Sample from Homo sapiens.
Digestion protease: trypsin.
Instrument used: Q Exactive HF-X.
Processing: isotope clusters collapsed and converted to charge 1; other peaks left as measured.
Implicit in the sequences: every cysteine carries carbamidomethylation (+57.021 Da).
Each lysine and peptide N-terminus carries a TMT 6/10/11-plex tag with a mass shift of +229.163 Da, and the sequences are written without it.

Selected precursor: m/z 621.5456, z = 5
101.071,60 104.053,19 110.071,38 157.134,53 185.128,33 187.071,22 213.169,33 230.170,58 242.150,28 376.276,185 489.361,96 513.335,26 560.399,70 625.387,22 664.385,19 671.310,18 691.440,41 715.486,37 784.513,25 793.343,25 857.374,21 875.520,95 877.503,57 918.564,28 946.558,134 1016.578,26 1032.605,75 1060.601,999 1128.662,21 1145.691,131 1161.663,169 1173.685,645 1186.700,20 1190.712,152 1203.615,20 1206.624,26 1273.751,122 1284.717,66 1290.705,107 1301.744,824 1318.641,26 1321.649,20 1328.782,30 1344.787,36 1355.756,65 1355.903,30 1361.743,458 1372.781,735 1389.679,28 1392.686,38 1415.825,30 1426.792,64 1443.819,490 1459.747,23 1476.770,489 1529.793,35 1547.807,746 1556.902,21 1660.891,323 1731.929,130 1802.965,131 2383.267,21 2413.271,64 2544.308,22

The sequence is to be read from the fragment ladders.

The precursor's neutral mass is 3102.692 Da, given m/z 621.5456 and charge 5+.

y ions read from the C-terminal end; the starting point is water plus a proton (19.018):
y1 376.276: +357.258 = K(+229.16)
y2 489.361: +113.085 = L/I
y3 560.399: +71.038 = A
y4 691.440: +131.041 = M
y ion 877.503: +186.063 = tentatively W, or A + D, or E + G, order unknown
y ion 1161.663: +284.160 = tentatively Q + R, order unknown
y ion 1290.705: +129.042 = E
y ion 1361.743: +71.038 = A
y ion 1476.770: +115.027 = D
y ion 1547.807: +71.037 = A
y ion 1660.891: +113.084 = L/I
y ion 1731.929: +71.038 = A
y ion 1802.965: +71.036 = A
Spacing between the final y ion and MH+: 1300.73 = residues left unassigned

b ions, from the N-terminus, starting at a proton (1.007):
b2 715.486: +714.479 = tentatively K(+229.16) + Q, after taking off the terminal +229.16, order unknown
b3 875.520: +160.034 = C(+57.02)
b4 946.558: +71.038 = A
b5 1060.601: +114.043 = N
b6 1173.685: +113.084 = L/I
b7 1301.744: +128.059 = Q
b8 1372.781: +71.037 = A
b9 1443.819: +71.038 = A
b10 1556.902: +113.083 = L/I
b ion 2413.271: +856.369 = residues left unassigned
b ion 2544.308: +131.037 = M
Going from the last b ion to the whole peptide (MH+ minus water): 541.38 = residues left unassigned

What the steps support is {714.479}CANLQAALADAE{284.160}{186.063}MALK; they leave the rest open. Any L could be I.

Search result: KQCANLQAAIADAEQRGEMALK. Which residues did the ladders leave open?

714.479 Da is (tmt)-K(tmt)Q, whose residues add up to 714.479.
284.160 Da is QR, whose residues add up to 284.160.
186.063 Da is GE, whose residues add up to 186.064.
Peptide mass: 3102.689 Da (calculated).

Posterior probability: 0.99
Ions assigned: 1060.601 b(5); 1301.744 b(7); 1547.807 y(12); 1372.781 b(8); 1173.685 b(6); 1443.819 b(9); 1476.770 y(11); 1361.743 y(10); 1660.891 y(13); 376.276 y(1); 1161.663 y(8); 946.558 b(4); 1145.691 a(6); 1802.965 y(15); 1731.929 y(14); 1273.751 a(7); 1290.705 y(9); 489.361 y(2); 875.520 b(3); 1032.605 a(5); 560.399 y(3); 1284.717 b(7)-NH3; 1355.756 b(8)-NH3; 1426.792 b(9)-NH3; 2413.271 b(18); 101.071 imm(Q); 230.170 whole tag; 877.503 y(6); 157.134 internal-AI-CO; 691.440 y(4); 715.486 b(2); 1344.787 a(8); 1529.793 y(12)-H2O; 185.128 internal-AI; 1415.825 a(9); 918.564 a(4); 242.150 internal-LQ; 1016.578 y(7)-NH3; 1459.747 y(11)-NH3; 2544.308 b(19); 187.071 internal-AD; 1556.902 b(10); 104.053 imm(M)